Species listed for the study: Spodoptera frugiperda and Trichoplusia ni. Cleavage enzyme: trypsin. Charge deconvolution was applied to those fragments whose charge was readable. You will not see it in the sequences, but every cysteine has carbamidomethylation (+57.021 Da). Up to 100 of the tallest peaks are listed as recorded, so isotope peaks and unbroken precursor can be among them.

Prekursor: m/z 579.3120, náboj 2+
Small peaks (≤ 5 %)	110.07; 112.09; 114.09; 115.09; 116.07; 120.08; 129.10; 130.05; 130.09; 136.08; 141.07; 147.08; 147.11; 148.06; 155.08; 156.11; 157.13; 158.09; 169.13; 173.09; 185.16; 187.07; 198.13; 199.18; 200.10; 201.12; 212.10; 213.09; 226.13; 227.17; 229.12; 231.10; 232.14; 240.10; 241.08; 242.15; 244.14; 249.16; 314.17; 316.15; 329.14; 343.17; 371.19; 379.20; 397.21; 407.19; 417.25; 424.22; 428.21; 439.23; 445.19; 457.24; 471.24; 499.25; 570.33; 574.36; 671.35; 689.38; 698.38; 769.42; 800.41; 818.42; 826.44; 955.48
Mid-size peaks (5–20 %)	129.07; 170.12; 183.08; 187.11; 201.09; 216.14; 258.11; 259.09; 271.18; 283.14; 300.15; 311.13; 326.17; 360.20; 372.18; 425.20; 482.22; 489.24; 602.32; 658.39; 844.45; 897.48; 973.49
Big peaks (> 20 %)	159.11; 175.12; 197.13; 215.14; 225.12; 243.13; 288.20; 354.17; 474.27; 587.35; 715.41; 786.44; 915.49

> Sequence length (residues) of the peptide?
11 residues.

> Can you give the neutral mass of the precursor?
Evaluating 2 × (m/z − 1.00728) gives 1156.609 Da.

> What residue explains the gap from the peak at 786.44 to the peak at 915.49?
The spacing comes out at 129.05. That corresponds to glutamate (E), residue mass 129.04.

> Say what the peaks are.
| m/z | ion |
|---|---|
| 112.09 | Imm-R-NH3 |
| 129.07 | internal-AG |
| 158.09 | y1-NH3 |
| 173.09 | internal-EA-CO |
| 175.12 | y1 |
| 183.08 | internal-EA-H2O |
| 187.07 | internal-GE |
| 200.10 | internal-AGA |
| 201.09 | internal-EA |
| 215.14 | a2 |
| 216.14 | a2 13C |
| 225.12 | b2-H2O |
| 226.13 | b2-H2O 13C |
| 240.10 | internal-EAG-H2O |
| 242.15 | internal-GAL |
| 243.13 | b2 |
| 244.14 | b2 13C |
| 258.11 | internal-EAG |
| 271.18 | y2-NH3 |
| 288.20 | y2 |
| 300.15 | internal-LGE |
| 329.14 | internal-EAGA |
| 354.17 | b3-H2O |
| 371.19 | internal-IEAG |
| 372.18 | b3 |
| 417.25 | y3 |
| 425.20 | b4-H2O |
| 457.24 | y4-NH3 |
| 474.27 | y4 |
| 482.22 | b5-H2O |
| 570.33 | y5-NH3 |
| 587.35 | y5 |
| 658.39 | y6 |
| 698.38 | y7-NH3 |
| 715.41 | y7 |
| 769.42 | y8-NH3 |
| 786.44 | y8 |
| 897.48 | y9-H2O |
| 915.49 | y9 |

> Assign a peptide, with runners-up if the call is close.
EIEAGALGEIR
Confidence in the match: near certain, 99%
Other contenders: n/a